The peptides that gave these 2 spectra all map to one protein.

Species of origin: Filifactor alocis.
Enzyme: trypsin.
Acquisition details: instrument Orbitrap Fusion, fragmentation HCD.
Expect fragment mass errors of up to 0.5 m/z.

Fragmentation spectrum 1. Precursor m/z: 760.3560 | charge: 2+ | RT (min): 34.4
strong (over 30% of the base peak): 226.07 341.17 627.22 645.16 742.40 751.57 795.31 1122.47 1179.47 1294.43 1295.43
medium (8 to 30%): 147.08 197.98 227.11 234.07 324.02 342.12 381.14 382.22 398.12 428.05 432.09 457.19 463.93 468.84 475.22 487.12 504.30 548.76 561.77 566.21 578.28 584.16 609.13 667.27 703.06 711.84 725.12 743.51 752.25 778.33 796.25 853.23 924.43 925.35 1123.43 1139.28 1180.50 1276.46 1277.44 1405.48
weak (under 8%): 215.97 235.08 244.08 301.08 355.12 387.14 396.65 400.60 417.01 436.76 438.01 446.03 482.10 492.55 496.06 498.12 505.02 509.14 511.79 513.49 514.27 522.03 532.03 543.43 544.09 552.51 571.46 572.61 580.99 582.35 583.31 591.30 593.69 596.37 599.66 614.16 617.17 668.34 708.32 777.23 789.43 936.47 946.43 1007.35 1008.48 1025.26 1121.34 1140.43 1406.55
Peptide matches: {"PQDGPTEQTGQFSK": 0.99}
Annotation:
- 147.08: y1
- 197.98: a2
- 215.97: y2-18
- 226.07: b2
- 234.07: y2
- 324.02: b3-17
- 341.17: b3
- 381.14: y3
- 398.12: b4
- 504.30: y9-18^2
- 509.14: y4
- 561.77: y10^2
- 566.21: y5
- 578.28: b6-18
- 667.27: y6
- 668.34: y6 iso1
- 708.32: b7-17
- 711.84: y13^2
- 725.12: b7
- 751.57: p-18^2
- 777.23: y7-18
- 778.33: y7-17
- 795.31: y7
- 796.25: y7 iso1
- 853.23: b8
- 924.43: y8
- 925.35: y8 iso1
- 936.47: b9-18
- 1007.35: y9-18
- 1121.34: b11-18
- 1122.47: y10
- 1123.43: y10 iso1
- 1179.47: y11
- 1180.50: y11 iso1
- 1276.46: y12-18
- 1277.44: y12-18 iso1
- 1294.43: y12
- 1295.43: y12 iso1
- 1405.48: y13-17
- 1406.55: y13-17 iso1

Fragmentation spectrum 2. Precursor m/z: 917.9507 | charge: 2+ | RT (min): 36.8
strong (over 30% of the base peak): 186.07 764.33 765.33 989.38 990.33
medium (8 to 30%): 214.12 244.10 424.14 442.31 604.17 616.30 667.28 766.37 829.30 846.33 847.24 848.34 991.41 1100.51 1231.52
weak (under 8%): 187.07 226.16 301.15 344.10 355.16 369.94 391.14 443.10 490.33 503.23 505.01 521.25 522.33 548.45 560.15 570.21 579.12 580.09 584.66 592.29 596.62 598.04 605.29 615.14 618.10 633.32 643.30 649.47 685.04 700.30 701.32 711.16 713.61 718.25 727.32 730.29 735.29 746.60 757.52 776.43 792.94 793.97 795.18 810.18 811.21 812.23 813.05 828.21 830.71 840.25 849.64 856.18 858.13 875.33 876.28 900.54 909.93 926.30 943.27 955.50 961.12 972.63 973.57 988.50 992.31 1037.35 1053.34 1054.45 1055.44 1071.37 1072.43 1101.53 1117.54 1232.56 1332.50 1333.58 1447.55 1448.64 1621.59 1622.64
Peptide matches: {"NVSSDTNQPQPPQPTPK": 0.99}
Annotation:
- 186.07: a2
- 214.12: b2
- 226.16: y2-18
- 244.10: y2
- 301.15: b3
- 424.14: y4-18
- 442.31: y4
- 503.23: b5
- 570.21: y5
- 604.17: b6
- 605.29: b6 iso1
- 616.30: y11^2
- 667.28: y6
- 700.30: b7-18
- 701.32: b7-17
- 718.25: b7
- 764.33: y7
- 765.33: y7 iso1
- 828.21: b8-18
- 829.30: b8-17
- 846.33: b8
- 847.24: b8 iso1
- 875.33: y8-17
- 926.30: b9-17
- 943.27: b9
- 989.38: y9
- 990.33: y9 iso1
- 1053.34: b10-18
- 1054.45: b10-17
- 1055.44: b10-17 iso1
- 1071.37: b10
- 1072.43: b10 iso1
- 1100.51: y10-17
- 1101.53: y10-17 iso1
- 1117.54: y10
- 1231.52: y11
- 1232.56: y11 iso1
- 1447.55: y13
- 1448.64: y13 iso1

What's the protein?
Copper amine oxidase domain protein (HMPREF0389_01566, D6GTX6).

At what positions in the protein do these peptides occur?
NVSSDTNQPQPPQPTPK (155-171), PQDGPTEQTGQFSK (178-191).

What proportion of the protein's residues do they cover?
Sequence coverage is 11% (31 of 287 residues).